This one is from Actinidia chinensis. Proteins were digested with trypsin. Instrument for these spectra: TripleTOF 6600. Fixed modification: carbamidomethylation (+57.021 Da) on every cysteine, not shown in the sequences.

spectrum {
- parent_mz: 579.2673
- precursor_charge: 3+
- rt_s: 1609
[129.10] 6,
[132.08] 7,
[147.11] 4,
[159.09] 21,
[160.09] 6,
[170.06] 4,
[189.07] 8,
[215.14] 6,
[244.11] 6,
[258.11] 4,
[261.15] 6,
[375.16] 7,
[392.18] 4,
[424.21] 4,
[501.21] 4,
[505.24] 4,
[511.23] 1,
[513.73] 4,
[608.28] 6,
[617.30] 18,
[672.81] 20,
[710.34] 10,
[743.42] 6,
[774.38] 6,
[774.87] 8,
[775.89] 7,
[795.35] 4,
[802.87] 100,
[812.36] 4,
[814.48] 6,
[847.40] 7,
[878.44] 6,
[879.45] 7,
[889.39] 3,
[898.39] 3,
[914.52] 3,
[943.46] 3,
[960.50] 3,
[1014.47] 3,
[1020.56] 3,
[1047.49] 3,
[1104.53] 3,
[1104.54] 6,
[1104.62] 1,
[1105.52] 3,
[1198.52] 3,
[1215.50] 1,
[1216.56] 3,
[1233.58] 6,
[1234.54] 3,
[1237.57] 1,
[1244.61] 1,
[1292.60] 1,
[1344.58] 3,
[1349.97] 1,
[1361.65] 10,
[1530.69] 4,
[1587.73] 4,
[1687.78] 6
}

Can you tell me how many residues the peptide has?
Its length is 15 residues.

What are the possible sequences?
MGWQEGSIHNSFTNK (99%)

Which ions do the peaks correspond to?
| m/z | ion |
|---|---|
| 802.87 | y14++ |
| 159.09 | imm. W |
| 672.81 | y12-NH3++ |
| 617.30 | y11++ |
| 710.34 | y6 |
| 1361.65 | y12 |
| 189.07 | b2 |
| 847.40 | y7 |
| 774.38 | y13++ |
| 608.28 | y11-H2O++ |
| 1104.54 | y10 |
| 1233.58 | y11 |
| 147.11 | y1 |
| 424.21 | y7++ |
| 501.21 | internal-GWQE |
| 513.73 | b9++ |
| 795.35 | b14++ |
| 1530.69 | y13-NH3 |
| 1587.73 | y14-NH3 |
| 889.39 | b8 |
| 943.46 | y8-NH3 |
| 960.50 | y8 |
| 1216.56 | y11-NH3 |

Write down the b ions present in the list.
b2, b8, b9 and b14.

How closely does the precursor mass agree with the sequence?
Calculation gives m/z 579.2667, hence an error of +1.0 ppm.

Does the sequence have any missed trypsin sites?
Count: 0.